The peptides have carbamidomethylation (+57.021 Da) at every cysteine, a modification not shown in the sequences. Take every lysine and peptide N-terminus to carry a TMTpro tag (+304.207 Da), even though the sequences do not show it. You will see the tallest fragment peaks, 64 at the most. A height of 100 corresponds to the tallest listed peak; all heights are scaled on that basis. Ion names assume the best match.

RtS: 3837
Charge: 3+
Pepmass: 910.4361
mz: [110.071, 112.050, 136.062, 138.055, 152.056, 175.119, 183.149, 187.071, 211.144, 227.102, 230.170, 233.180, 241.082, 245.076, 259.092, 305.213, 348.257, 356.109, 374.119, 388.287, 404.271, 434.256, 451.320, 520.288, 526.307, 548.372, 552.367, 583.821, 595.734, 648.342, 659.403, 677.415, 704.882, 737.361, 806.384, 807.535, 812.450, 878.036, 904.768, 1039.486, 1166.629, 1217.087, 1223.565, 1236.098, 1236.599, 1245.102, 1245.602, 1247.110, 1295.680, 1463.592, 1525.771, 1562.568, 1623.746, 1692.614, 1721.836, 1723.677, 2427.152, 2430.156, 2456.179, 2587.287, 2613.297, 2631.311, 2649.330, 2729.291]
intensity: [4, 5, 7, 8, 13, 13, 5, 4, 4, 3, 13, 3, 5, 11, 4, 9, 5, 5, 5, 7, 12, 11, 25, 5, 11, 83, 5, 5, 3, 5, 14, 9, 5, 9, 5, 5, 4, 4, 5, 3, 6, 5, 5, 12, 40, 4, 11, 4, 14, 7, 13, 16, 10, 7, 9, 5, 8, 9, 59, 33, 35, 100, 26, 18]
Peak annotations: {"175.119": "y1", "807.535": "y4", "404.271": "y4++", "526.307": "y6++", "1166.629": "y7", "583.821": "y7++", "1295.680": "y8", "648.342": "y8++", "704.882": "y9++", "434.256": "b1", "737.361": "b4", "1039.486": "b7", "806.384": "b5-H2O", "1223.565": "b9-H3PO4", "904.768": "precursor-NH3+++", "2729.291": "precursor", "305.213": "tag ion"}
Proposed sequence: ESSESTNT(ph)TIEDEDTKVR
Chance of being right: 0.35
Other possibilities: ESSESTNTT(ph)IEDEDTKVR (0.30); ESSES(ph)TNTTIEDEDTKVR (0.20); anything else (0.15)
The doubt is over which residue is modified.
Species: Rattus norvegicus
Measured neutral mass: 2728.286 Da

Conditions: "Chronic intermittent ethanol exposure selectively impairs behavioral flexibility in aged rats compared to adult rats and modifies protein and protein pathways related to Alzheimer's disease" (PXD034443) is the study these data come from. The sample was sourced from Rattus norvegicus. Recorded for this sample: material: hippocampus; time: aged (70 weeks old at start); extract: phosphopeptide enrichment; tmt mix: ethanol gavage and water gavage rats; fraction: 11. The enzyme used for digestion was trypsin. Mass spectrometer used: Q Exactive HF.